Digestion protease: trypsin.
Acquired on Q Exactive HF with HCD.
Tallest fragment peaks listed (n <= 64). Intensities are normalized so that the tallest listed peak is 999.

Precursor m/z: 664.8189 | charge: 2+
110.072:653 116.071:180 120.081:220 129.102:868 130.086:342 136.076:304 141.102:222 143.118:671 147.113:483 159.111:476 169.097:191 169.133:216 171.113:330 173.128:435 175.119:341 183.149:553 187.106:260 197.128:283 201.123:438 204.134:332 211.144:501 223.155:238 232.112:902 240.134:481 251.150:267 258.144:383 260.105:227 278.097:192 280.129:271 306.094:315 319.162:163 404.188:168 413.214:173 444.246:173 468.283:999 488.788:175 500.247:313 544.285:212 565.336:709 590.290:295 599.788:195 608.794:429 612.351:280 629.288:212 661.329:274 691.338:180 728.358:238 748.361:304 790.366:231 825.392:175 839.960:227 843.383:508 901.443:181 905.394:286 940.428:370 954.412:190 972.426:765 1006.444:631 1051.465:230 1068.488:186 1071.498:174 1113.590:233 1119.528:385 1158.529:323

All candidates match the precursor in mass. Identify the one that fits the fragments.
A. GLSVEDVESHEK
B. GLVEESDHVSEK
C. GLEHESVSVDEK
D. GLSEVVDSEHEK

Option: A; peptide: GLSVEDVESHEK. Matched b and y ions stand at 11 for A, 3 for B, 3 for C and 8 for D.

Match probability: 99%
Labelled peaks:
129.102  y1-18
972.426  y8
143.118  a2
110.072  immonium H
843.383  y7
147.113  y1
240.134  b3-18
258.144  b3
130.086  y1-17
171.113  b2
1158.529  y10
500.247  y4
728.358  y6
629.288  y5
954.412  y8-18
1071.498  y9
413.214  y3